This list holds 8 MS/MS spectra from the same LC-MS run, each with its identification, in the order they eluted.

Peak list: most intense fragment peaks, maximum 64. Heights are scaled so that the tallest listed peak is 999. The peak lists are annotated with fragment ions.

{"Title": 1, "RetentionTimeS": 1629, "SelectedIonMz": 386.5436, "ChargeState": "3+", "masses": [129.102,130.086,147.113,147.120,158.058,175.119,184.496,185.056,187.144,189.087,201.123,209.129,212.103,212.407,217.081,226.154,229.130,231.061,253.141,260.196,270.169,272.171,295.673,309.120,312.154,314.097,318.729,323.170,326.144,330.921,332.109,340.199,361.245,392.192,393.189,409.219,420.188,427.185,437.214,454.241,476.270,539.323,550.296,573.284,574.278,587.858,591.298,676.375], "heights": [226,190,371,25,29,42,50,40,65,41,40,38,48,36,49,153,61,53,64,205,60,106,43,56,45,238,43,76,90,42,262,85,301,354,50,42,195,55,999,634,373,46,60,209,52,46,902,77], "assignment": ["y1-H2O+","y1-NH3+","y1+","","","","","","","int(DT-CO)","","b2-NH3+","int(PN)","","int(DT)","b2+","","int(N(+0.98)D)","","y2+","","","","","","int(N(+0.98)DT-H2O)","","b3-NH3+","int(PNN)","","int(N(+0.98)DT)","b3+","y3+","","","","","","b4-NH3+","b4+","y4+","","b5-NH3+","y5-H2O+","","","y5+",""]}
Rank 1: KPNNLN(+0.98)DTIK
Chance of being right: 0.99
Calculated monoisotopic mass: 1156.6088 Da
Measured neutral mass: 1156.609 Da

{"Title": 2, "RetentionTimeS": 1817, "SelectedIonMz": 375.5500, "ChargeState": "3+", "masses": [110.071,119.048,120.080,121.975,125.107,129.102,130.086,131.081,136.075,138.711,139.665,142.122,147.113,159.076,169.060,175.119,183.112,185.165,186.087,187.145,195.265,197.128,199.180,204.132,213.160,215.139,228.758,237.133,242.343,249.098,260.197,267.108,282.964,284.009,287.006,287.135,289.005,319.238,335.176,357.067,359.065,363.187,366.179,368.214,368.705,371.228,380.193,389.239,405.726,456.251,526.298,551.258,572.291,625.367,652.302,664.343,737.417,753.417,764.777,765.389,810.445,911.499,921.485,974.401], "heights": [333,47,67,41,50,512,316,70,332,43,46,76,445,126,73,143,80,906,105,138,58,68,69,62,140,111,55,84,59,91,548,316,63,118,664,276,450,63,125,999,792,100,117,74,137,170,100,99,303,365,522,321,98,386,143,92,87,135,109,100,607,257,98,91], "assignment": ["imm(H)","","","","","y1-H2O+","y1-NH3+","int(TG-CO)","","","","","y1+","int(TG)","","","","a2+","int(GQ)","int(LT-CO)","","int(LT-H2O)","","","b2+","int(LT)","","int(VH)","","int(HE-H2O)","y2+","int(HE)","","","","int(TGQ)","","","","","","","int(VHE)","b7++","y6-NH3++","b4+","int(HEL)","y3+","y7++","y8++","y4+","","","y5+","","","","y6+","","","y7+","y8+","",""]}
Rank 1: VLTGQVHELK isolated at M+1
Chance of being right: 0.90
Calculated monoisotopic mass: 1122.6397 Da
Measured neutral mass: 1123.628 Da (M+1 peak)

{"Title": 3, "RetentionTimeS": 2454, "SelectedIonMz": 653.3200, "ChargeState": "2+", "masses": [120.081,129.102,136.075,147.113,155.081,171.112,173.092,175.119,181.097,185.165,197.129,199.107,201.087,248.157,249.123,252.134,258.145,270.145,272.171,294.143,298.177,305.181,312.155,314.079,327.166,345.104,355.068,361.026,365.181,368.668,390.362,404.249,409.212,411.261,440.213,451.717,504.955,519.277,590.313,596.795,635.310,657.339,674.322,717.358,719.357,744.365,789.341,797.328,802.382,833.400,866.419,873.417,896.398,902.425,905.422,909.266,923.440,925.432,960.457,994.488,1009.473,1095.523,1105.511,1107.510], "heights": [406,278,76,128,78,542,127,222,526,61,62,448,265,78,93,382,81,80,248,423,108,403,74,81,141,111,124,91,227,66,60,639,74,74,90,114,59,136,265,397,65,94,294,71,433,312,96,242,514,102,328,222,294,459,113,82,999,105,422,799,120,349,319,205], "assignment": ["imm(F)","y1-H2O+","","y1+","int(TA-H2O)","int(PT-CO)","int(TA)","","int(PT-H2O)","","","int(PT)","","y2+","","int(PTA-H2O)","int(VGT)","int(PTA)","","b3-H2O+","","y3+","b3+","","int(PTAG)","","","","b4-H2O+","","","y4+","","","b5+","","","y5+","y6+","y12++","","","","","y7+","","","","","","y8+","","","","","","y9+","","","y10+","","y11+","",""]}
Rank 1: (+42.01)-APTAGFEADVGTK
Chance of being right: 0.99
Calculated monoisotopic mass: 1304.6248 Da
Measured neutral mass: 1304.625 Da
Another precursor seems to contribute: AEFSAGAWSEPR (2+), giving 175.119 y1+; 201.087 b2+; 272.171 y2+; 674.322 y5+; 802.382 y7+; 873.417 y8+; 960.457 y9+

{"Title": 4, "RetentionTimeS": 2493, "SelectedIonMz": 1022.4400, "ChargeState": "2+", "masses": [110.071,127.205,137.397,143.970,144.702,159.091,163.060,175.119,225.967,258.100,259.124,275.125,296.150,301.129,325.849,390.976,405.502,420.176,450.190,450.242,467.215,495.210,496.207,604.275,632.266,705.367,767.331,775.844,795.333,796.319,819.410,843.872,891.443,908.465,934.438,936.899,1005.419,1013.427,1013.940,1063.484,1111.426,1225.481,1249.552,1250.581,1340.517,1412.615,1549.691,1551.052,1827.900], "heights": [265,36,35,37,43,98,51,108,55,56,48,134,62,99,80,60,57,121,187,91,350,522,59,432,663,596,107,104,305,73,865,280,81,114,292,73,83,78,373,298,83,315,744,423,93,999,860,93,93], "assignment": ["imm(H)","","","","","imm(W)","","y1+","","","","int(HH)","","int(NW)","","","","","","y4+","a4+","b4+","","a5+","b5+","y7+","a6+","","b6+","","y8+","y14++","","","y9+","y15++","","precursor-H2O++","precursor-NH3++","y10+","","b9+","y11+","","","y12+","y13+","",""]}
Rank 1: GNWHHYWEN(+0.98)NPSAGAFR
Chance of being right: 0.90
Calculated monoisotopic mass: 2042.8772 Da
Measured neutral mass: 2042.865 Da

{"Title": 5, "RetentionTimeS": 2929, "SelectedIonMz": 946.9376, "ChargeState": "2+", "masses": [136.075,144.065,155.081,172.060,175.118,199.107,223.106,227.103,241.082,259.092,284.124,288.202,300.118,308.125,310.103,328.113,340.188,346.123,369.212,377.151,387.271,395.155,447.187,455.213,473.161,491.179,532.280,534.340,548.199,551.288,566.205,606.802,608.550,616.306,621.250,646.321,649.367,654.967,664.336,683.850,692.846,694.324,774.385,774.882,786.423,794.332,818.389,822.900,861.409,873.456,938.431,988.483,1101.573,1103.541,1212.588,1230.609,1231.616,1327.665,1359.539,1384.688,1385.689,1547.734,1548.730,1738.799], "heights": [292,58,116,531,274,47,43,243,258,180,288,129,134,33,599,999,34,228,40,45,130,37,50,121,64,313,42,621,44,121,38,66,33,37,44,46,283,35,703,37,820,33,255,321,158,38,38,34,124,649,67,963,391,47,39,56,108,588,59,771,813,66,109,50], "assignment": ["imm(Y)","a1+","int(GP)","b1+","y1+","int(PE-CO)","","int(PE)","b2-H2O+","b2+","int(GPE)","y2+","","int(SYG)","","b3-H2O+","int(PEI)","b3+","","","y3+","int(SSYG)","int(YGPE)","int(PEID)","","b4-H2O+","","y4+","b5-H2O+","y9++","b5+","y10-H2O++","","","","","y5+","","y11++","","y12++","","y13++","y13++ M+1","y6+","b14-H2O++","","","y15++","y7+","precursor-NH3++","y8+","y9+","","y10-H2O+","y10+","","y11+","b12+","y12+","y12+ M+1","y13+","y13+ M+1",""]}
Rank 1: (+42.01)-ESSYGPEIDSHDFVLR
Chance of being right: 0.99
Calculated monoisotopic mass: 1891.8588 Da
Measured neutral mass: 1891.861 Da

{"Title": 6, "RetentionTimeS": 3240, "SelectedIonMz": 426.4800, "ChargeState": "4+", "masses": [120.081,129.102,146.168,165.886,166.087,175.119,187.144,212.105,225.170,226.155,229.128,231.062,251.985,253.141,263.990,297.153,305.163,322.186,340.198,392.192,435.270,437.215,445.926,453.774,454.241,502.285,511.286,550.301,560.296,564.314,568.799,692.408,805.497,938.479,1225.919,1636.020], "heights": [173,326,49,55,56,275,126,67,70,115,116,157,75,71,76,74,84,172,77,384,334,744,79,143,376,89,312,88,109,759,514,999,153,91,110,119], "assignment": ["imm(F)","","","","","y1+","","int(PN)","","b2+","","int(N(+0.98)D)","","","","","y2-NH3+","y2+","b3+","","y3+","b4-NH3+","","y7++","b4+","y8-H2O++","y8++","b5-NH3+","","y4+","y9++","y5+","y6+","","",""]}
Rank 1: KPNNLN(+0.98)DTIKELFR
Chance of being right: 0.90
Calculated monoisotopic mass: 1701.9050 Da
Measured neutral mass: 1701.891 Da

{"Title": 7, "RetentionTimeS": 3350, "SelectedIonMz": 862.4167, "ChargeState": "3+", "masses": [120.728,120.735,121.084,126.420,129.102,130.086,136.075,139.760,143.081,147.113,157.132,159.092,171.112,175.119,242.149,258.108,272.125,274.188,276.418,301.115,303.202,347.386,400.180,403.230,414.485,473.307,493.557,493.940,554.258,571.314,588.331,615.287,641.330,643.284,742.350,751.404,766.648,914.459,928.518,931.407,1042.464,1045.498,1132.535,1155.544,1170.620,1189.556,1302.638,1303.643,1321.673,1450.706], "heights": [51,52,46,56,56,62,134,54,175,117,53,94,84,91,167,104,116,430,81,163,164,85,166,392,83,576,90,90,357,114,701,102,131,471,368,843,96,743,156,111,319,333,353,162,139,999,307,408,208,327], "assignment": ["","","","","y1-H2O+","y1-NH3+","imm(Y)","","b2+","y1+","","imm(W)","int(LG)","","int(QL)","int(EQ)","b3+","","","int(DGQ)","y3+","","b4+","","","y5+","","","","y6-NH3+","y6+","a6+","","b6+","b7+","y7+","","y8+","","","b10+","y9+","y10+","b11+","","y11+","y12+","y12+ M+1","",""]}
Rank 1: AAEQGWVDGQLQLGSMYYN(+0.98)GIGVK
Chance of being right: 0.99
Calculated monoisotopic mass: 2584.2268 Da
Measured neutral mass: 2584.228 Da

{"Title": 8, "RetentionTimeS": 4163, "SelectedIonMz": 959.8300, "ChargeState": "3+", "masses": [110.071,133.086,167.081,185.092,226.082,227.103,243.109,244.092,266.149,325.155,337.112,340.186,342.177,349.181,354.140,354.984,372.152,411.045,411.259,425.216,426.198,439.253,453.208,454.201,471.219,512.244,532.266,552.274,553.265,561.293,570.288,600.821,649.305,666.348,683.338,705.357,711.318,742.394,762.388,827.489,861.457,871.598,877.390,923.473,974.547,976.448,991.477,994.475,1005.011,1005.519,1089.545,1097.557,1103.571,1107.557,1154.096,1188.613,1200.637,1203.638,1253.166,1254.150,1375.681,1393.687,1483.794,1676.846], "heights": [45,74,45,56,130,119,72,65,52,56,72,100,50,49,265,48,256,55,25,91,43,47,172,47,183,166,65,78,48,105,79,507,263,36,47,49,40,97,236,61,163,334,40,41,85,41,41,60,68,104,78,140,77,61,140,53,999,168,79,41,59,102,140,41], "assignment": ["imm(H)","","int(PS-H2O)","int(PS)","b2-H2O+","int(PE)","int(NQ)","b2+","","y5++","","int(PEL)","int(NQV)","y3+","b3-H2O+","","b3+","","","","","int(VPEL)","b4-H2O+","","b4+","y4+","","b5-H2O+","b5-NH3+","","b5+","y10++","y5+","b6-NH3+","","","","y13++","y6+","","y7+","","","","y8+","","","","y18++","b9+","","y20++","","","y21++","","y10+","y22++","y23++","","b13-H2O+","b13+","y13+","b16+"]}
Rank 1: ENQVVLGQHSGPFPSVPELVLHYSSR isolated at M+1
Chance of being right: 0.90
Calculated monoisotopic mass: 2875.4617 Da
Measured neutral mass: 2876.468 Da (M+1 peak)

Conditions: Biological source: Homo sapiens. The protease here was trypsin. Ions fragmented via HCD.